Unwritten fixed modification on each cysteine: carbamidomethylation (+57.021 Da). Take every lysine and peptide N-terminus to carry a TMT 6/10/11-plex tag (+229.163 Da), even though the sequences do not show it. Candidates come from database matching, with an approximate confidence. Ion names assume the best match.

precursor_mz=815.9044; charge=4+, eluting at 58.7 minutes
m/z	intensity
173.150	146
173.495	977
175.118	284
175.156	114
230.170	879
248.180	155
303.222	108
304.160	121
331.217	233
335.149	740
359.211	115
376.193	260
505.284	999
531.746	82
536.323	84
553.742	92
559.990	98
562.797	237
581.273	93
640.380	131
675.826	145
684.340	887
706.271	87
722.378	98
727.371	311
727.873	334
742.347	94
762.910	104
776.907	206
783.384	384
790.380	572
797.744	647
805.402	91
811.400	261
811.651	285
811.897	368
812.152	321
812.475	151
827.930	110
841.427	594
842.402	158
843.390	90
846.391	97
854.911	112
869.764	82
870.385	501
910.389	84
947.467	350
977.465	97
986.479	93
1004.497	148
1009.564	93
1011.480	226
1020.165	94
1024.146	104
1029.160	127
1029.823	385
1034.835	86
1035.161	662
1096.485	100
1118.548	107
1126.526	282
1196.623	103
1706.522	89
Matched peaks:
mz,ion
175.118,y1+
376.193,y3+
1009.564,y6+
505.284,y6++
562.797,y7++
684.340,y9++
790.380,y11++
722.378,y14+++
797.744,y16+++
869.764,y18+++
977.465,y20+++
331.217,b1+
870.385,b5+
1096.485,b7+
727.371,b8++
776.907,b9++
841.427,b10++
947.467,b12++
1004.497,b13++
1126.526,b15++
675.826,y9-NH3++
846.391,y12-NH3++
303.222,a1+
811.400,p-H2O++++
811.651,p-NH3++++
812.475,internal PEKVE
230.170,whole tag
727.873,b8++ 13C
811.897,p-NH3++++ 13C
812.152,p-NH3++++ 13C2
Assignment: TYCSEPEKVEPDNEDFKESNR [very high]
Molecular formula: C131[13C]12H221N32[15N]3O49S; Calculated monoisotopic mass: 3259.5912 Da; Bond coverage: 13 of 20; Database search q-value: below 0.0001; Neutral mass: 3259.588 Da

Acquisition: Species of origin: Sus scrofa domesticus. Sample conditions: strain: Large White; material: myocardial tissue. Enzymatic digestion was performed using trypsin. Instrument = Orbitrap Fusion; fragmentation = HCD.